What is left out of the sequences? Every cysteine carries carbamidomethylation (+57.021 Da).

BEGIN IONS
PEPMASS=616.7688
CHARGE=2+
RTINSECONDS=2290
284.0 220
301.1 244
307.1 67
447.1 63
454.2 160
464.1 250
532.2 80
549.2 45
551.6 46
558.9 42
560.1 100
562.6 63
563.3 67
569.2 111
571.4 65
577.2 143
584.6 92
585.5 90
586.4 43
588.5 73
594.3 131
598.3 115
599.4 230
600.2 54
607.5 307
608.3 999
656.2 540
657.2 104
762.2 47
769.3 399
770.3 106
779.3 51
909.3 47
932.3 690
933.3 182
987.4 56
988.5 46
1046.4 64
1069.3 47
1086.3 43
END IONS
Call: WNYISDFCK
Assignment confidence: good
Close rivals: -
Theoretical neutral mass: 1231.5332 Da; Mass error: -8.2 ppm; Bonds covered: 8 of 8; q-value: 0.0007; Observed mass: 1231.523 Da; Specificity: one end was not made by the enzyme; Residues whose order the peaks leave open: none
Ion assignments: 284.0 [b2-NH3+] | 301.1 [b2+] | 307.1 [y2+] | 447.1 [b3-NH3+] | 454.2 [y3+] | 464.1 [b3+] | 549.2 [a4+] | 560.1 [b4-NH3+] | 569.2 [y4+] | 577.2 [b4+] | 607.5 [parent-H2O++] | 656.2 [y5+] | 657.2 [y5+ 13C] | 762.2 [b6-NH3+] | 769.3 [y6+] | 770.3 [y6+ 13C] | 779.3 [b6+] | 909.3 [b7-NH3+] | 932.3 [y7+] | 933.3 [y7+ 13C] | 1046.4 [y8+] | 1069.3 [b8-NH3+] | 1086.3 [b8+]

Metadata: Sample conditions: run type: standard; material: synthetic tryptic peptide pool. Fragment spectra were generated by CID and measured on Orbitrap Fusion ETD. Expect fragment mass errors of up to 0.5 m/z. Origin: chemical peptide synthesis.